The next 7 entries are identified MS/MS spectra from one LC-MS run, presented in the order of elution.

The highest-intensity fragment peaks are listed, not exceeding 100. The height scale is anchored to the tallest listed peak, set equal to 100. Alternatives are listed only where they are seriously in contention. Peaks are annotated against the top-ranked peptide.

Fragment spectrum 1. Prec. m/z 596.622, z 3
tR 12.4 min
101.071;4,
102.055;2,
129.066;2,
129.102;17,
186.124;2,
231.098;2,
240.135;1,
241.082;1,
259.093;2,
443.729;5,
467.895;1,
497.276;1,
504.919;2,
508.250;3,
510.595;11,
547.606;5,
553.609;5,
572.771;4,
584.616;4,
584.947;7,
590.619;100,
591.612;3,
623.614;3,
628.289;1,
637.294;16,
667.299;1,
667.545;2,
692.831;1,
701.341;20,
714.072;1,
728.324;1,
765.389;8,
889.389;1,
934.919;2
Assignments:
- y8++, 443.729
- y9++, 508.250
- y10++, 572.771
- y11++, 637.294
- y12++, 701.341
- y12+++, 467.895
- y13++, 765.389
- y13+++, 510.595
- y14+++, 553.609
- b2, 259.093
- y11-H2O++, 628.289
- y12-NH3++, 692.831
- b2-H2O, 241.082
- b4-H2O, 497.276
- a1, 102.055
- a2, 231.098
- precursor-H2O+++, 590.619
Top candidate: EEKKEEEGSANRRPE, 0.90
PTMs: none | Matched intensity: 76% | Residues the ladder does not order: G8-E15

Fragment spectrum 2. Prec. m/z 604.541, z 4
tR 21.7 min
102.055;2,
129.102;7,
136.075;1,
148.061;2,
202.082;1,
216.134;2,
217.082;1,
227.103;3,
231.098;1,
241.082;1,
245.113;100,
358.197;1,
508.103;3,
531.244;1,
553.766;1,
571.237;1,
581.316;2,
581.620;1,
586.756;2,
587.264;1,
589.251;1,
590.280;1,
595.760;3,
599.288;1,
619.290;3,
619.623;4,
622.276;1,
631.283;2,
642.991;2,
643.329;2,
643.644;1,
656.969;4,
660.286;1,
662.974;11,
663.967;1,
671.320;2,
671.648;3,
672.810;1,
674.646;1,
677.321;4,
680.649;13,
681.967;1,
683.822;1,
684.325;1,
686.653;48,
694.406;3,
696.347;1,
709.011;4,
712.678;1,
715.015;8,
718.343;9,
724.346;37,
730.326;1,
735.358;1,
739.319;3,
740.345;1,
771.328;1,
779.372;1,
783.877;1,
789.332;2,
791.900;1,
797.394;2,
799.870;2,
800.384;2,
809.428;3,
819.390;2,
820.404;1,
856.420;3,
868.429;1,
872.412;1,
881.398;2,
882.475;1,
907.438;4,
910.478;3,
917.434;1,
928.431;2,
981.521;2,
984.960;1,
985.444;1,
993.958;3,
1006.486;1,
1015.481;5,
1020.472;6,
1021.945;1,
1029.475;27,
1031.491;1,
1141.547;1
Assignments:
- y1, 148.061
- y2, 245.113
- y3, 358.197
- b5, 589.251
- b6, 660.286
- b7, 789.332
- b8, 917.434
- b10++, 531.244
- b11++, 595.760
- b12++, 631.283
- b14++, 739.319
- b17++, 881.398
- b19++, 993.958
- b19+++, 662.974
- b20++, 1029.475
- b20+++, 686.653
- b21+++, 724.346
- y2-H2O, 227.103
- b5-H2O, 571.237
- b11-H2O++, 586.756
- b12-H2O++, 622.276
- b13-H2O++, 672.810
- b19-H2O++, 984.960
- b19-NH3++, 985.444
- b20-H2O++, 1020.472
- a1, 102.055
- a2, 217.082
- int. SK, 216.134
Top candidate: EDSKEAEKSGEATDGARPQALPE, 0.99
PTMs: none | Matched intensity: 66% | Residues the ladder does not order: E1-E5, S9-G10, T13-D14, G15-R17, P18-Q19

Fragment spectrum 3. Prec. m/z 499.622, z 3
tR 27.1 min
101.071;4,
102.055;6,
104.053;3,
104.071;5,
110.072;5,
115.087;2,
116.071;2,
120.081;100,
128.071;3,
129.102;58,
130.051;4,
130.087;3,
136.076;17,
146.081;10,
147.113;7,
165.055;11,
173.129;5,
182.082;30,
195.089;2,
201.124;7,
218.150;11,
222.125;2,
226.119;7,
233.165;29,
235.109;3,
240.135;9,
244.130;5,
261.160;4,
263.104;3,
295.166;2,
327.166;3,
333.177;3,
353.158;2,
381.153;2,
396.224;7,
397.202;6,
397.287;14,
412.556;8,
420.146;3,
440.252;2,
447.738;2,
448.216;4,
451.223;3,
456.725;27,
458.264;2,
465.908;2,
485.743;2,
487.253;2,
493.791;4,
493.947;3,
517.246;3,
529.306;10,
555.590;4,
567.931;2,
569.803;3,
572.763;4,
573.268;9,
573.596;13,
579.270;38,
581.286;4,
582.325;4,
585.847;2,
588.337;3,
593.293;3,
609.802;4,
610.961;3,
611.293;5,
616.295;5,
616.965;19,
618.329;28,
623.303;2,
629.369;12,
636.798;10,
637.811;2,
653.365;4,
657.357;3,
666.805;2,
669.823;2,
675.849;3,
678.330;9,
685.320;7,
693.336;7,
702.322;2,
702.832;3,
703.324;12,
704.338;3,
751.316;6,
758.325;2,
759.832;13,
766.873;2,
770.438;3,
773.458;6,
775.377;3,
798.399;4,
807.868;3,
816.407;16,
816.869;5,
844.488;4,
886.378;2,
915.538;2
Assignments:
- y1, 147.113
- y2, 218.150
- y5, 588.337
- y7, 773.458
- y8, 844.488
- y9, 915.538
- y9++, 458.264
- y10++, 493.791
- y11++, 529.306
- y12++, 585.847
- y13++, 629.369
- b2, 240.135
- b3, 327.166
- b4, 440.252
- b6, 582.325
- b7, 653.365
- y1-H2O, 129.102
- y1-NH3, 130.087
- y2-NH3, 201.124
- b2-H2O, 222.125
- precursor-NH3+++, 493.947
- imm. Q, 101.071
- imm. E, 102.055
Top candidate: [Gln->pyro-Glu]-QKSLAAAAGKQELAK, 0.90
PTMs: cyclisation to pyroglutamate on the N-terminus | Matched intensity: 22% | Residues the ladder does not order: Q1-K2, G9-K10, Q11-L13

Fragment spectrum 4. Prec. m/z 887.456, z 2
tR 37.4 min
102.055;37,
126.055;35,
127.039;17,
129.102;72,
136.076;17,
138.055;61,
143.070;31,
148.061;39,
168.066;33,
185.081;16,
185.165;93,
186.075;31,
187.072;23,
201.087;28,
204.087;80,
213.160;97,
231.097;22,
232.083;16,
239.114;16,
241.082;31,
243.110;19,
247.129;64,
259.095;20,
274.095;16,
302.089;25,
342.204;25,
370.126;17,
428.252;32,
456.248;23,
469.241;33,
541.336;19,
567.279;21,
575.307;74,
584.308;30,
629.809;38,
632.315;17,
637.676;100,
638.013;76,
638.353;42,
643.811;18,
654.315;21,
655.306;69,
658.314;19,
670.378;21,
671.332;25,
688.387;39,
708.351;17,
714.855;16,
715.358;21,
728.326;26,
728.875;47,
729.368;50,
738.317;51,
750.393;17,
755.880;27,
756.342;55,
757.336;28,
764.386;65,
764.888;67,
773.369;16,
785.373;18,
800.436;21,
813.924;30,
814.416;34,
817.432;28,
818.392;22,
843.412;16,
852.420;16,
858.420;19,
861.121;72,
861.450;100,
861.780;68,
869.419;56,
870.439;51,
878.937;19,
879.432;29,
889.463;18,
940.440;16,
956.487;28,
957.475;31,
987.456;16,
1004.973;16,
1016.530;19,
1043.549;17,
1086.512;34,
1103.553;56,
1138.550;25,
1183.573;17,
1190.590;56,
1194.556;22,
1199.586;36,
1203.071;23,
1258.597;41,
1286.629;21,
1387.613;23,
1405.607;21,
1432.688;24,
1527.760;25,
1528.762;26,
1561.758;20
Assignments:
- y1, 148.061
- y2, 247.129
- y5, 575.307
- y6, 688.387
- y7, 817.432
- y9, 1016.530
- y10, 1103.553
- y11, 1190.590
- y13, 1432.688
- y14, 1561.758
- b2, 213.160
- b3, 342.204
- b4, 456.248
- b5, 584.308
- b6, 671.332
- b9, 957.475
- b10, 1086.512
- b11, 1199.586
- b13++, 728.875
- b14, 1527.760
- b14++, 764.386
- b15++, 813.924
- y6-H2O, 670.378
- b5-NH3, 567.279
- b6-NH3, 654.315
- b9-NH3, 940.440
- b14-NH3++, 755.880
- a2, 185.165
- a4, 428.252
- precursor-NH3++, 878.937
- imm. E, 102.055
- b14++ isotope, 764.888
- precursor-NH3++ isotope, 879.432
- b14 isotope, 1528.762
Top candidate: VLENQSSQAELKEAVE, 0.99
PTMs: none | Matched intensity: 38% | Residues the ladder does not order: V1-L2, Q8-A9, K12-E13

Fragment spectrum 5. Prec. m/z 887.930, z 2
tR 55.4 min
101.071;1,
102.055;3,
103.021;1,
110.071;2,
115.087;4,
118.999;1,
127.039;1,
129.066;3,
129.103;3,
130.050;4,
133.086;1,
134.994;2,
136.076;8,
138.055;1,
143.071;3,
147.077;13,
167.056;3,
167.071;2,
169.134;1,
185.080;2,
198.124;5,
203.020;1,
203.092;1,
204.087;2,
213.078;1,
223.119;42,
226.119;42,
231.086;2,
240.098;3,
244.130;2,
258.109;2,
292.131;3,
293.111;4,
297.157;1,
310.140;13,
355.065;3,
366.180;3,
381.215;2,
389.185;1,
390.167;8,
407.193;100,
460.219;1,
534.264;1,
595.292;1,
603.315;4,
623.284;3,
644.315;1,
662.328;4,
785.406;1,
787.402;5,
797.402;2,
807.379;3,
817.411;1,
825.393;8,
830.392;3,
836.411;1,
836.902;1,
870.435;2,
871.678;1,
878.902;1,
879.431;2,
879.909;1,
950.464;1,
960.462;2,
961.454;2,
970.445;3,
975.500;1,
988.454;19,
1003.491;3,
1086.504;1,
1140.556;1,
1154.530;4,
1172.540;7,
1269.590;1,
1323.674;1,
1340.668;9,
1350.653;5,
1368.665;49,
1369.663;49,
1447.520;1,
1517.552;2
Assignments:
- y2, 310.140
- y3, 407.193
- y5, 603.315
- y7, 787.402
- y8, 950.464
- b3, 366.180
- b5, 534.264
- b6, 662.328
- b7, 825.393
- b8, 988.454
- b10, 1172.540
- b11, 1269.590
- b12, 1368.665
- y2-H2O, 292.131
- y2-NH3, 293.111
- y3-H2O, 389.185
- y3-NH3, 390.167
- b6-H2O, 644.315
- b7-H2O, 807.379
- b8-H2O, 970.445
- b10-H2O, 1154.530
- b12-H2O, 1350.653
- a1, 102.055
- a8, 960.462
- a12, 1340.668
- int. PQ-CO, 198.124
- int. PQ, 226.119
- int. PAQ, 297.157
- int. PSPV, 381.215
- int. PAQY, 460.219
- int. PAQYY, 623.284
- imm. Q, 101.071
- imm. H, 110.071
- imm. Y, 136.076
- b12 isotope, 1369.663
Top candidate: EVHPAQYYPSPVPQY, 0.99
PTMs: none | Matched intensity: 74% | Residues the ladder does not order: E1-H3, P4-A5, P9-S10, Q14-Y15

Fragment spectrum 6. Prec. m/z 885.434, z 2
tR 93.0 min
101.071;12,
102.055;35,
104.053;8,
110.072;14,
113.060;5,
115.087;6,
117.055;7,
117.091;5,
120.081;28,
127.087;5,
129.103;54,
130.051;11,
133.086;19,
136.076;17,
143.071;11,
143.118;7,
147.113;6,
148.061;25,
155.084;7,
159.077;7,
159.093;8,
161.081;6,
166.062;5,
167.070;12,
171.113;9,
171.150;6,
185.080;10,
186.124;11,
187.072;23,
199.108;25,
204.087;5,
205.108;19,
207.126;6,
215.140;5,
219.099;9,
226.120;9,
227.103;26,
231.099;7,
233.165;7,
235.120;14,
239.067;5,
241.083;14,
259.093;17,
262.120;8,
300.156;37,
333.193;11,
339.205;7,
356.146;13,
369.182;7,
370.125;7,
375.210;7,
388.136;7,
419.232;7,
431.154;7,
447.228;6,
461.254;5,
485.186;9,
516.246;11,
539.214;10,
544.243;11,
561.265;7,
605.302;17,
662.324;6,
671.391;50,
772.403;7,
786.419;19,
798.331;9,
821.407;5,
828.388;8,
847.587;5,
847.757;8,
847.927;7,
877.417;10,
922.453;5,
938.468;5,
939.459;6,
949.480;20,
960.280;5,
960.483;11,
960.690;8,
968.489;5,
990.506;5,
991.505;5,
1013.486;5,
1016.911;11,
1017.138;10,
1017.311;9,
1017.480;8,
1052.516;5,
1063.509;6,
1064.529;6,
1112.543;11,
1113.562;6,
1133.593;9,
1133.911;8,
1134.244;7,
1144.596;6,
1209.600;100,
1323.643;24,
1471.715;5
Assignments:
- y1, 147.113
- y2, 333.193
- y3, 461.254
- y5, 671.391
- y6, 786.419
- y7, 949.480
- y8, 1112.543
- y9, 1209.600
- y9++, 605.302
- y10, 1323.643
- y10++, 662.324
- b2, 187.072
- b3, 300.156
- b4, 447.228
- b5, 561.265
- y1-H2O, 129.103
- b5-NH3, 544.243
- a2, 159.077
- a4, 419.232
- int. PLQ, 339.205
- int. PYYD, 539.214
- imm. Q, 101.071
- imm. E, 102.055
- imm. F, 120.081
- imm. Y, 136.076
- imm. W, 159.093
Top candidate: GELFNPYYDPLQWK, 0.99
PTMs: none | Matched intensity: 45% | Residues the ladder does not order: G1-E2, P10-L11

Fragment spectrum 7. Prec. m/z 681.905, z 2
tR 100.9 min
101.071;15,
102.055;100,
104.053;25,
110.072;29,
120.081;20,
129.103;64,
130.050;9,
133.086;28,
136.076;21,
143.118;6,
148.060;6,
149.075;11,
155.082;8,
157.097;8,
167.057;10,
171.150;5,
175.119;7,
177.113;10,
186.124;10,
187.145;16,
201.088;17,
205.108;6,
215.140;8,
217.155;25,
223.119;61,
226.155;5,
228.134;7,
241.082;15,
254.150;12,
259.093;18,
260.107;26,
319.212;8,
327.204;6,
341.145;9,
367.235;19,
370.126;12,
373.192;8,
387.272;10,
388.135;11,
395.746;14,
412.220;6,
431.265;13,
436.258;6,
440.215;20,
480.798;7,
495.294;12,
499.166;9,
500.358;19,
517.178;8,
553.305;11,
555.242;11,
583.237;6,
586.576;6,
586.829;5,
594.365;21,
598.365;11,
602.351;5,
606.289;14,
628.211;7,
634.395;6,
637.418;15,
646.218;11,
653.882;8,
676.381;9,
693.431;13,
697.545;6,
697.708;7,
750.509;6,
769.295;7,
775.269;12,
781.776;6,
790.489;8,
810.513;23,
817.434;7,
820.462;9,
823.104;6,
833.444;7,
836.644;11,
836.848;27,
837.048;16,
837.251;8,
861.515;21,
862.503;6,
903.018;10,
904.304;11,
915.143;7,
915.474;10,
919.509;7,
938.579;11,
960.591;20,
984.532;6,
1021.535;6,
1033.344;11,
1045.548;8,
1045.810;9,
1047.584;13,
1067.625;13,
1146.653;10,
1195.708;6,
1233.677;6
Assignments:
- y2, 217.155
- y9, 810.513
- b4, 341.145
- b5, 440.215
- b6, 553.305
- b9, 820.462
- b12, 1047.584
- b13, 1146.653
- a5, 412.220
Top candidate: DAPGVIPGIVGAVVV, 0.90
PTMs: none | Matched intensity: 10% | Residues the ladder does not order: D1-G4, P7-I9, V10-A12

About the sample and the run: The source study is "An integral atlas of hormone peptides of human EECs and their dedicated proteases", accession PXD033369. Taxonomy: Homo sapiens. Human ileum-derived organoids with doxycycline-inducible NEUROG3 were differentiated into enteroendocrine cells to study prohormone processing. CRISPR-Cas9 knockouts of hormone-processing proteases (PCSK1, PCSK2, PCSK1/PCSK2, CPE, CPB1 and others) were compared with parental and wild-type sibling clones by peptidomics of intracellular lysates and stimulated secretomes, in technical triplicates. Lysates: urea lysis, methanol/chloroform peptide extraction; supernatants acidified. Reduction/alkylation, Oasis HLB SPE. Nano-LC C18 (Poroshell 50 cm), 95 min gradient, Orbitrap Exploris 480 DDA, stepped HCD. Recorded for this sample: genotype: wild type. Keep in mind that nobody digested this sample with a protease before measuring it. The experiment used Orbitrap Exploris 480 as its mass spectrometer.